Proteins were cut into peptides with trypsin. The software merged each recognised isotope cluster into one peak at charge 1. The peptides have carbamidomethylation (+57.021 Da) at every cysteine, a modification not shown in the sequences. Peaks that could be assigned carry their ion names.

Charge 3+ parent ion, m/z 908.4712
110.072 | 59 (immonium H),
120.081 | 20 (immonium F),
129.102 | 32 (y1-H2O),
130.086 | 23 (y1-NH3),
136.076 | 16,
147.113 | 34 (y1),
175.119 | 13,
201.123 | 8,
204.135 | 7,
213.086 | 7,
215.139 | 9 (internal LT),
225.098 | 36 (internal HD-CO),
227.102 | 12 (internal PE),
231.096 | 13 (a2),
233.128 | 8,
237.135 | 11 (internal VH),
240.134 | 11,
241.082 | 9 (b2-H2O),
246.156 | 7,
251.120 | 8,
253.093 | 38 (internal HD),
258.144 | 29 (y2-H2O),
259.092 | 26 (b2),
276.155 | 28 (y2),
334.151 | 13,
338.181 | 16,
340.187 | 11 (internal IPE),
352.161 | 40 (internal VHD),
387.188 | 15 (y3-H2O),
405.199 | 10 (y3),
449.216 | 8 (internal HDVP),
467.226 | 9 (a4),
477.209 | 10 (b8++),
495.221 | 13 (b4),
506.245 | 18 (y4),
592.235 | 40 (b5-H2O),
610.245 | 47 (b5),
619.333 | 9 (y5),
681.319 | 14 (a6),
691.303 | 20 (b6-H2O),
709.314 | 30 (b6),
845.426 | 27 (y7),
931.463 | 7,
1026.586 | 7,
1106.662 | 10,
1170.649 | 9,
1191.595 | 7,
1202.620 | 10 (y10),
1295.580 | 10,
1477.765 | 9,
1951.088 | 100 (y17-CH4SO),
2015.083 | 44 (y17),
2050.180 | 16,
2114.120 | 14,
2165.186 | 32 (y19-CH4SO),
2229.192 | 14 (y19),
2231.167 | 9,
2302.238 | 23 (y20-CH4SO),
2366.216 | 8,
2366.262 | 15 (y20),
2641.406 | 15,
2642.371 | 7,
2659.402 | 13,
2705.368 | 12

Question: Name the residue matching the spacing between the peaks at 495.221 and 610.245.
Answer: The separation is 115.024, consistent with aspartate (D) at residue mass 115.027.

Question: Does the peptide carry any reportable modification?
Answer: Yes, oxidation on M8.

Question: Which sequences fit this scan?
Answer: EEVHDVPM[Oxidation]SVIIRPFIPELTEEK
Match confidence: very high
Lower-ranked matches: none close

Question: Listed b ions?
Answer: b2, b4, b5, b6 and b8.

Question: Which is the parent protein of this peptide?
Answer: Sulfiredoxin (LOC118262923, A0A2H1VBY6, Spodoptera frugiperda), residues 29 to 51.

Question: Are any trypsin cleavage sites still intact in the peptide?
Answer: No, none.